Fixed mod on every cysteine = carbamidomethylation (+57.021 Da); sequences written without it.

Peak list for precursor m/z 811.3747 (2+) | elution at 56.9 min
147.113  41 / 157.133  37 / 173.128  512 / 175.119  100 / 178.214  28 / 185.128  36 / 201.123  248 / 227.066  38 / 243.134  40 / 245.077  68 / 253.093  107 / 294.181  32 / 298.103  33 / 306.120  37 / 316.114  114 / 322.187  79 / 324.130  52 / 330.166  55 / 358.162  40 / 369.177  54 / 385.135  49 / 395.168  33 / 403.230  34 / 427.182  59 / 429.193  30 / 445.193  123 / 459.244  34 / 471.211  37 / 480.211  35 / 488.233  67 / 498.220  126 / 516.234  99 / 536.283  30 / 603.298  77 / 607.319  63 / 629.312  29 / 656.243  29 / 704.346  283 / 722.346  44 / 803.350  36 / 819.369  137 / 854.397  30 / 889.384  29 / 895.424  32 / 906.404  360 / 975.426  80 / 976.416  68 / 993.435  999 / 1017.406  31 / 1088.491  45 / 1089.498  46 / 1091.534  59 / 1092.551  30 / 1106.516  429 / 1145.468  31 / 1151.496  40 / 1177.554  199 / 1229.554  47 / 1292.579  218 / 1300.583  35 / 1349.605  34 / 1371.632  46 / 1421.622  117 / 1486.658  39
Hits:
  SLEDALSSDTSGHFR 99%
Mods: none
Molecular formula: C67H104N20O27
Precursor error: -1.9 ppm
Share of listed intensity explained: 80%
Bond coverage: 12 of 14
From protein: Annexin A6 (ANXA6, P08133)
Residues: 484-498
Organism: Homo sapiens
Precursor neutral mass: 1620.735 Da
Order not shown by the fragments: S1-L2, S11-G12
Fragment assignments:
147.113  41 ? / 157.133  37 int. AL-CO / 173.128  512 a2 / 175.119  100 y1 / 178.214  28 ? / 185.128  36 int. AL / 201.123  248 b2 / 227.066  38 int. ED-H2O / 243.134  40 int. LE / 245.077  68 int. ED / 253.093  107 ? / 294.181  32 ? / 298.103  33 int. EDA-H2O / 306.120  37 ? / 316.114  114 int. EDA / 322.187  79 y2 / 324.130  52 ? / 330.166  55 b3 / 358.162  40 int. LED / 369.177  54 ? / 385.135  49 ? / 395.168  33 ? / 403.230  34 ? / 427.182  59 b4-H2O / 429.193  30 ? / 445.193  123 b4 / 459.244  34 y3 / 471.211  37 ? / 480.211  35 ? / 488.233  67 a5 / 498.220  126 b5-H2O / 516.234  99 b5 / 536.283  30 ? / 603.298  77 y5 / 607.319  63 ? / 629.312  29 b6 / 656.243  29 ? / 704.346  283 y6 / 722.346  44 ? / 803.350  36 ? / 819.369  137 y7 / 854.397  30 ? / 889.384  29 y8-NH3 / 895.424  32 ? / 906.404  360 y8 / 975.426  80 y9-H2O / 976.416  68 y9-NH3 / 993.435  999 y9 / 1017.406  31 ? / 1088.491  45 ? / 1089.498  46 y10-NH3 / 1091.534  59 ? / 1092.551  30 ? / 1106.516  429 y10 / 1145.468  31 ? / 1151.496  40 ? / 1177.554  199 y11 / 1229.554  47 ? / 1292.579  218 y12 / 1300.583  35 ? / 1349.605  34 ? / 1371.632  46 ? / 1421.622  117 y13 / 1486.658  39 ?

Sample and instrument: Sample origin: Homo sapiens. Sample details: material: retinal pigment epithelium, organelle-enriched fraction; clinical group: early AMD (Minnesota Grading System stage 2). Digestion of the proteins employed trypsin. Tandem mass spectra were obtained on Orbitrap Fusion Lumos.